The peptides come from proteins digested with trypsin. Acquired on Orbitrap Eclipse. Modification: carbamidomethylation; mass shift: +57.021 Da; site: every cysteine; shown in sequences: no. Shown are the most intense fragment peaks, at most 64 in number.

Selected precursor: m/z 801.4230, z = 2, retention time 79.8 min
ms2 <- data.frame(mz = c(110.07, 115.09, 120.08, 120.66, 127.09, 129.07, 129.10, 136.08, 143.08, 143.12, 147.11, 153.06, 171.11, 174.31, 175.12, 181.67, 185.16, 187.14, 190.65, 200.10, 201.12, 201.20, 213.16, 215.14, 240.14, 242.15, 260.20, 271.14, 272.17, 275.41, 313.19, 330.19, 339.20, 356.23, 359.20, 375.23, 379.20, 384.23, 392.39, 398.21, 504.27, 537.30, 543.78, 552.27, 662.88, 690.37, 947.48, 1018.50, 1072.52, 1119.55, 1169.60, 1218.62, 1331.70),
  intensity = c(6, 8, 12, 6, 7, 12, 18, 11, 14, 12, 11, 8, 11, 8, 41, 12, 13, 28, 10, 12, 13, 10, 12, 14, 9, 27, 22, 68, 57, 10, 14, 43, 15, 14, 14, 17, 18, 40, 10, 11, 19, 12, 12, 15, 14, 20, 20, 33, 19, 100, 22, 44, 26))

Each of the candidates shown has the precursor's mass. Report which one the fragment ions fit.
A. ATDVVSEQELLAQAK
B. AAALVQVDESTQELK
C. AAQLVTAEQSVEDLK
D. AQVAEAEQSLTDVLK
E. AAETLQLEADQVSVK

C. Count of matched b and y ions: 2 for A, 3 for B, 13 for C, 3 for D and 2 for E.

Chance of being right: 0.99
Fragment assignments:
1119.55: y10
271.14: b3
1218.62: y11
384.23: b4
1018.50: y9
242.15: internal-QL
1331.70: y12
260.20: y2
947.48: y8
690.37: y6
504.27: y4
129.10: y1-H2O
375.23: y3
356.23: a4
143.08: b2
313.19: internal-AQL
201.12: internal-VT
185.16: internal-LV-CO
200.10: internal-AQ
213.16: internal-LV
147.11: y1
115.09: a2